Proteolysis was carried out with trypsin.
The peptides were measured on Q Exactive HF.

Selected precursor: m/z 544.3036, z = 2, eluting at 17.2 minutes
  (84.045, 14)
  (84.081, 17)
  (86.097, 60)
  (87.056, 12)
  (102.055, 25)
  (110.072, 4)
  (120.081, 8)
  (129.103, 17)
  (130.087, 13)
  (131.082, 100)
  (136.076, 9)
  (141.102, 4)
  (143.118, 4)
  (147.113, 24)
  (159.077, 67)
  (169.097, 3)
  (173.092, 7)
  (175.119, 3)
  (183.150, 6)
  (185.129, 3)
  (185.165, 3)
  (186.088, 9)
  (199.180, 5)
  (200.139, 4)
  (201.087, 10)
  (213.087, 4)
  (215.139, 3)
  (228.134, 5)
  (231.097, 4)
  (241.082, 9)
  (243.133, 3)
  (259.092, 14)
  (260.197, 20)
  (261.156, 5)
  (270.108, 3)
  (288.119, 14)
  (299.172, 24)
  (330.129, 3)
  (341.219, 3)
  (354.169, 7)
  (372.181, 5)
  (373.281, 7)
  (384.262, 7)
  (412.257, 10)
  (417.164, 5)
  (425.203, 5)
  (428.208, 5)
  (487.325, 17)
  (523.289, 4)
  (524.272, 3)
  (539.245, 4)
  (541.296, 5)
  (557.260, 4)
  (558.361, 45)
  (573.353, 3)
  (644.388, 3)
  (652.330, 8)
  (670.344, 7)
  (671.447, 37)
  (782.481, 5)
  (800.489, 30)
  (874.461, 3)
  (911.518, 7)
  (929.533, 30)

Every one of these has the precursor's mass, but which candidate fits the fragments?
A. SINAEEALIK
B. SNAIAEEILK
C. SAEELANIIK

Option C: SAEELANIIK.

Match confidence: firm, 99%
Annotation: y1 147.11 | y2 260.20 | y3 373.28 | y4 487.33 | y5 558.36 | y6 671.45 | y7 800.49 | y8 929.53 | b2 159.08 | b3 288.12 | b4 417.16 | y1-18 129.10 | y1-17 130.09 | y7-18 782.48 | y8-18 911.52 | b3-18 270.11 | a2 131.08 | int. AE-28 173.09 | int. LA 185.13 | int. AN 186.09 | int. NI-28 200.14 | int. AE 201.09 | int. EL-28 215.14 | int. NI 228.13 | int. EE-28 231.10 | int. EE-18 241.08 | int. EL 243.13 | int. EE 259.09 | int. LAN 299.17 | int. AEE 330.13 | int. NII 341.22 | int. LANI 412.26 | imm. E-18 84.05 | imm. K-17 84.08 | imm. L/I 86.10 | imm. N 87.06 | imm. E 102.06